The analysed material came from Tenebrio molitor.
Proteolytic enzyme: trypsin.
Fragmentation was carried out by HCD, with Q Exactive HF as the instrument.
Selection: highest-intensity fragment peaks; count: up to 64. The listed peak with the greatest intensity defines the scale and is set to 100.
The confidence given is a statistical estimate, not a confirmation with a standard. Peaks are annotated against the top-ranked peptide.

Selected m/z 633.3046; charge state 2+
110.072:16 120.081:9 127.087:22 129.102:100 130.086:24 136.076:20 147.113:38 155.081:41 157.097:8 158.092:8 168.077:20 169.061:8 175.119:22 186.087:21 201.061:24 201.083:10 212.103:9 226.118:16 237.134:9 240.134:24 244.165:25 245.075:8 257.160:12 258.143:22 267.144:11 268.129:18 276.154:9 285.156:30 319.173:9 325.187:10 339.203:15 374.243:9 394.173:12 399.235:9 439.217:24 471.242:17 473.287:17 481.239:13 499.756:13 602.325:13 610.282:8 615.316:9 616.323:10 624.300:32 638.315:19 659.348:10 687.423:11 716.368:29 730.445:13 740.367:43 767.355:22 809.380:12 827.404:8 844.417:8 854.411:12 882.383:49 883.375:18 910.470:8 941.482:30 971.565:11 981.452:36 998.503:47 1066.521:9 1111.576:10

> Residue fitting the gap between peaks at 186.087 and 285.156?
The distance between the peaks is 99.069, which fits the residue mass of valine (V), 99.068.

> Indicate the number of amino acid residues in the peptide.
It has 11 residues.

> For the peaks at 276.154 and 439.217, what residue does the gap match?
The distance between the peaks is 163.063, which fits the residue mass of tyrosine (Y), 163.063.

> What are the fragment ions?
147.113 is y_1, 276.154 is y_2, 439.217 is y_3, 638.315 is y_5, 767.355 is y_6, 882.383 is y_7, 981.452 is y_8, 186.087 is b_2, 285.156 is b_3, 129.102 is y_1-H2O, 130.086 is y_1-NH3, 258.143 is y_2-H2O, 168.077 is b_2-H2O, 169.061 is b_2-NH3, 267.144 is b_3-H2O, 268.129 is b_3-NH3, 481.239 is b_5-H2O, 610.282 is b_6-H2O, 809.380 is b_8-H2O, 158.092 is a_2, 257.160 is a_3, 624.300 is prec-H2O²⁺, 136.076 is imm Y

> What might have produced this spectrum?
QGVVDEAQYEK (prob. 99%)

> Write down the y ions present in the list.
y1, y2, y3, y5, y6, y7 and y8.

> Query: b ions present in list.
b2 and b3.

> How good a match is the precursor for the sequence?
That is an error of +0.9 ppm, since the calculated m/z is 633.3040.

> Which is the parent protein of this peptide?
56 kDa early-staged encapsulation-inducing protein (enp-2, Q9Y1W6), residues 121 to 131 (shared; other genes: 1).